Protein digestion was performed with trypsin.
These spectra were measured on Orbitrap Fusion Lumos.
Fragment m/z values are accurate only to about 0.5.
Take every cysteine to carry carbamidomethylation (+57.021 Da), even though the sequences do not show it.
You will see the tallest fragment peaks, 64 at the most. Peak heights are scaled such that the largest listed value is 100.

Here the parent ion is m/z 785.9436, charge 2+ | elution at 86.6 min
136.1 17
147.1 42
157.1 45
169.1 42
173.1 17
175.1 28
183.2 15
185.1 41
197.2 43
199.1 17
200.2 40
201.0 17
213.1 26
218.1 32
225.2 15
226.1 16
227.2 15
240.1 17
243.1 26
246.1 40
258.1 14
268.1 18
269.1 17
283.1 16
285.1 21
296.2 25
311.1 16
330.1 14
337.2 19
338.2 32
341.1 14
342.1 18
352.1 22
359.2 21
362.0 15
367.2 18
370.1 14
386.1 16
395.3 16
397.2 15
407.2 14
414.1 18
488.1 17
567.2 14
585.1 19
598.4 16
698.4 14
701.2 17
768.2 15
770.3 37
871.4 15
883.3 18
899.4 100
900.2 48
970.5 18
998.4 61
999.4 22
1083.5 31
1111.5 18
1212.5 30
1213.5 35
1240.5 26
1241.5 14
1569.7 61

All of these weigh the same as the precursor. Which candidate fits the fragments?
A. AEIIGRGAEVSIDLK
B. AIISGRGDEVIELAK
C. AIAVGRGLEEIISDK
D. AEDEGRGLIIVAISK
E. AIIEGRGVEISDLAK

Answer B: AIISGRGDEVIELAK. Compare the matched b and y ions: 6 for A, 10 for B, 3 for C, 2 for D and 4 for E.

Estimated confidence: high, 99%
Peak labels: y1 (147.1), a2 (157.1), b2 (185.1), y2-18 (200.2), y2 (218.1), b4-18 (367.2), b6 (598.4), b8 (770.3), a9 (871.4), b9 (899.4), b9 iso1 (900.2), a10 (970.5), b10 (998.4), b10 iso1 (999.4), b11 (1111.5), b12 (1240.5), b12 iso1 (1241.5)